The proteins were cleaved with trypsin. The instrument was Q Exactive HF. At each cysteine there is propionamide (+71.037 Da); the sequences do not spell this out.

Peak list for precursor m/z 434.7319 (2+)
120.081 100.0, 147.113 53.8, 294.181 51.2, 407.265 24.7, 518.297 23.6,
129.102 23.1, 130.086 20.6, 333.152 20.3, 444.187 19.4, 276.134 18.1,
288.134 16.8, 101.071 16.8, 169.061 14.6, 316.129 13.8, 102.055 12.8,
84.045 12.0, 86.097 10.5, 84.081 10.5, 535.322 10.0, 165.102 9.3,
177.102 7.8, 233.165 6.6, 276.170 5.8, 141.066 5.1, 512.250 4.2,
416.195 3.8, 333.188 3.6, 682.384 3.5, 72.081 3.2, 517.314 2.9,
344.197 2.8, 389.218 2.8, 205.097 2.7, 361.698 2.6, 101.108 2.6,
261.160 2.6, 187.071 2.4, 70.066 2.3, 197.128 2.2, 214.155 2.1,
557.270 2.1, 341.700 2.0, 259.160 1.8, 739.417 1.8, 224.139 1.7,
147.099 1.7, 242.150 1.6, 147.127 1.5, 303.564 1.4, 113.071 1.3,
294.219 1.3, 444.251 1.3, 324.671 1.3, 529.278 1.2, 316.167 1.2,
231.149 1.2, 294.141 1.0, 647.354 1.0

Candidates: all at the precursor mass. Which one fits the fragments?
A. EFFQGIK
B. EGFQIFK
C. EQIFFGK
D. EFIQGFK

Best fit: B
How many b and y ions does each candidate match? 2 for A, 7 for B, 2 for C and 3 for D.

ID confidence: confident, 99%
Peak annotations:
m/z 147.113: y1
m/z 294.181: y2
m/z 407.265: y3
m/z 535.322: y4
m/z 341.700: y5++
m/z 739.417: y6
m/z 187.071: b2
m/z 129.102: y1-H2O
m/z 130.086: y1-NH3
m/z 276.170: y2-H2O
m/z 517.314: y4-H2O
m/z 518.297: y4-NH3
m/z 333.188: y5-NH3++
m/z 361.698: y6-NH3++
m/z 169.061: b2-H2O
m/z 316.129: b3-H2O
m/z 444.187: b4-H2O
m/z 557.270: b5-H2O
m/z 102.055: a1
m/z 177.102: GF-CO internal
m/z 205.097: GF internal
m/z 214.155: QI-CO internal
m/z 233.165: IF-CO internal
m/z 242.150: QI internal
m/z 261.160: IF internal
m/z 276.134: FQ internal
m/z 389.218: FQI internal
m/z 84.045: immonium E-H2O
m/z 84.081: immonium K-NH3
m/z 86.097: immonium L/I
m/z 101.071: immonium Q
m/z 101.108: immonium K
m/z 120.081: immonium F